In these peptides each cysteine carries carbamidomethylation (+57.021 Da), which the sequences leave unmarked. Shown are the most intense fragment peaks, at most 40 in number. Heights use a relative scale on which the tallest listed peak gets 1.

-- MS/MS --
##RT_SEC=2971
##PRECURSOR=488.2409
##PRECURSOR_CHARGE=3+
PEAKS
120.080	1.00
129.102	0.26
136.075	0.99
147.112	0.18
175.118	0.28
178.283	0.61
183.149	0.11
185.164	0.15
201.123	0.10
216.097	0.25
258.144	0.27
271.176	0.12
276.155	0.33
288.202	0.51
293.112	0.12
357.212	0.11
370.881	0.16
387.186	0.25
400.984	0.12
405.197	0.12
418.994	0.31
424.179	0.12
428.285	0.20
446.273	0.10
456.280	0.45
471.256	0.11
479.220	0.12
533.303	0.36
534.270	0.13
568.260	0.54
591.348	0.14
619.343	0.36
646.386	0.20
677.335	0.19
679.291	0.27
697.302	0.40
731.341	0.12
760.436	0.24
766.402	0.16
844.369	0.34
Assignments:
y1	147.112
y2	276.155
y3	405.197
y4	568.260
y5	697.302
y6	844.369
b3	357.212
b4	456.280
b5	619.343
y1-18	129.102
y2-18	258.144
y3-18	387.186
y5-18	679.291
a4	428.285
a5	591.348
int(EY)	293.112
immonium F	120.080
immonium Y	136.075
Peptide: KLDVYFEYEEK
Probability correct: 99%
Mods: none | Formula: C69H99N13O22 | Calculated monoisotopic mass: 1461.7028 Da | Error: -1.3 ppm | Backbone bonds with an ion: 8 of 10 | Stretches of unproven order: K1-D3

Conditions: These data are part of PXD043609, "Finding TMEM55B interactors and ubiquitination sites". This sample is of Homo sapiens origin. Conditions of this sample: strain: U2OS; material: cells; genotype: overexpression of TMEM55B-GFP; extract: GFP immunoprecipitation, gel bands. Digestion protease: trypsin. The instrument in this experiment was Orbitrap Fusion Lumos; ions were fragmented by HCD.